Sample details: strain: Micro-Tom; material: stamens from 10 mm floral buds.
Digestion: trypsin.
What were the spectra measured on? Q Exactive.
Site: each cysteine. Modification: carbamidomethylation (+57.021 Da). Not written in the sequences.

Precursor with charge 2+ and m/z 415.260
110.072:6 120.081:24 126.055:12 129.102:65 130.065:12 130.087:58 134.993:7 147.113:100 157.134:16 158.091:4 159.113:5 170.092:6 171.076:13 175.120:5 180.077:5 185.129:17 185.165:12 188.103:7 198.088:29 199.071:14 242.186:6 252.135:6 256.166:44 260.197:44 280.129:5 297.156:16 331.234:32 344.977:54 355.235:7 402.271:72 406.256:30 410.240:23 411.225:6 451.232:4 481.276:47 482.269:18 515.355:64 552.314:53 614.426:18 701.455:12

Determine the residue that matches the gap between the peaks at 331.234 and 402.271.
With a residue mass of 71.037, alanine (A) matches the gap of 71.037.

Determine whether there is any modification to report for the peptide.
No, none to report.

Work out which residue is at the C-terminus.
K = lysine.

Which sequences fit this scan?
QSVLAALK
Probability: 99%
Could also be: none

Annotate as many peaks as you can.
- y1-H2O+, 129.102
- y1-NH3+, 130.087
- y1+, 147.113
- int LA-CO, 157.134
- int LA, 185.129
- a2+, 188.103
- b2-H2O+, 198.088
- b2-NH3+, 199.071
- y2-H2O+, 242.186
- int LAA, 256.166
- y2+, 260.197
- b3-H2O+, 297.156
- y3+, 331.234
- int VLAA, 355.235
- y4+, 402.271
- prec-H2O++, 406.256
- b4-H2O+, 410.240
- b4-NH3+, 411.225
- b5-H2O+, 481.276
- y5+, 515.355
- b6-H2O+, 552.314
- y6+, 614.426
- y7+, 701.455

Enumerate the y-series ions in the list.
y1, y2, y3, y4, y5, y6 and y7.

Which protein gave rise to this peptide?
NADP-dependent oxidoreductase domain-containing protein (LOC101252603, A0A3Q7HCH3), residues 148 to 155.